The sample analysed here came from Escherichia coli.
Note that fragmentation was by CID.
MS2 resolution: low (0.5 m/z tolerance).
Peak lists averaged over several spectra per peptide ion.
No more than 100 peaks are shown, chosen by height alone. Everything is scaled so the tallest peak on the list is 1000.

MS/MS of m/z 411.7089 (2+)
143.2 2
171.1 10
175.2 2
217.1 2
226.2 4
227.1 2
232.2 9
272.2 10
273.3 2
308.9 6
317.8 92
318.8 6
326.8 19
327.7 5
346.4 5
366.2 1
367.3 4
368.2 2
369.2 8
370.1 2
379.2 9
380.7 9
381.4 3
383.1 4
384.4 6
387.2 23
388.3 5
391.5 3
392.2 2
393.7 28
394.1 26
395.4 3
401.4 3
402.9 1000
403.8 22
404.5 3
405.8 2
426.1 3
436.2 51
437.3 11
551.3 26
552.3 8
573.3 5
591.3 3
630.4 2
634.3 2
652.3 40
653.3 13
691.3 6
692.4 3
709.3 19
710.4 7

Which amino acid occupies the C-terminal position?
It is arginine (R).

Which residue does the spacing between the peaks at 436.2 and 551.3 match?
For a gap of 115.1, the match is aspartate (D), with residue mass 115.0.

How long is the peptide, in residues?
Residue count: 8.

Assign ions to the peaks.
* 436.2 = y4
* 551.3 = y5
* 652.3 = y6
* 387.2 = b4
* 317.8 = y6-H2O++
* 402.9 = p-H2O++
* 388.3 = b4 isotope
* 437.3 = y4 isotope
* 552.3 = y5 isotope
* 653.3 = y6 isotope

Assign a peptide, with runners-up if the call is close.
LGTDGFGR
Probability correct: 99%

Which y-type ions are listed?
y4, y5 and y6.

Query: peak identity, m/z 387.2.
At m/z 387.2: b4, corresponding to the first 4 residues (LGTD), charge 1+.

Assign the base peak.
The ion observed at m/z 402.9 is p-H2O++. It represents the whole peptide after loss of water.

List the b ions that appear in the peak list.
b4.